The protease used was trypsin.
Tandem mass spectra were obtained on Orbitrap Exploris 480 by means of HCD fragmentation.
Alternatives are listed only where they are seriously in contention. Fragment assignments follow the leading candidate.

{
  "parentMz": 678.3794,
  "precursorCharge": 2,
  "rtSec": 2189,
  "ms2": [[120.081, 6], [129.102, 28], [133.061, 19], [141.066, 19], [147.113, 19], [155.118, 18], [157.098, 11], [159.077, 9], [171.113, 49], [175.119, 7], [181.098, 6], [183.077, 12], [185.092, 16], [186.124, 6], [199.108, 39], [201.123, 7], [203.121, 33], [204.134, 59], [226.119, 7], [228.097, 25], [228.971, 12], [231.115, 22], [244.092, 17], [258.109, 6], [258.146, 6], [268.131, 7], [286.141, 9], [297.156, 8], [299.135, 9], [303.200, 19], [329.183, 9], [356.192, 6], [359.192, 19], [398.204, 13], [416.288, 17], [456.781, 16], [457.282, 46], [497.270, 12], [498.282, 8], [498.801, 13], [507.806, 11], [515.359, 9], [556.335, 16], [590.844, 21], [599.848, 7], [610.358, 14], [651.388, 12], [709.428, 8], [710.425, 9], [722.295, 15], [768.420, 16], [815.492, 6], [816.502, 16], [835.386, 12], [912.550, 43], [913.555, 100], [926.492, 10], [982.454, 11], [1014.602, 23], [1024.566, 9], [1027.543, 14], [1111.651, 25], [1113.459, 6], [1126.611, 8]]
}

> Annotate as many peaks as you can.
147.113 -> y_1, 204.134 -> y_2, 303.200 -> y_3, 416.288 -> y_4, 515.359 -> y_5, 815.492 -> y_8, 912.550 -> y_9, 456.781 -> y_9++, 159.077 -> b_2, 129.102 -> y_1-H2O, 186.124 -> y_2-H2O, 141.066 -> b_2-H2O, 228.097 -> b_3-H2O, 268.131 -> internal-TSP-H2O, 286.141 -> internal-TSP, 299.135 -> internal-PSN, 398.204 -> internal-PSNV, 497.270 -> internal-PSNVV, 610.358 -> internal-PSNVVL

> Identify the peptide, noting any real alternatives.
GTSPTPSNVVLVGK (near certain, 99%)

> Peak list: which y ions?
y1, y2, y3, y4, y5, y8 and y9.

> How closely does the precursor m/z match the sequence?
With a calculated m/z of 678.3801, the error comes to -1.0 ppm.

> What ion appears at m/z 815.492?
The ion observed at m/z 815.492 is y_8. It represents the last 8 residues (SNVVLVGK), charge 1+.

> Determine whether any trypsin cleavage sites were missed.
No, none.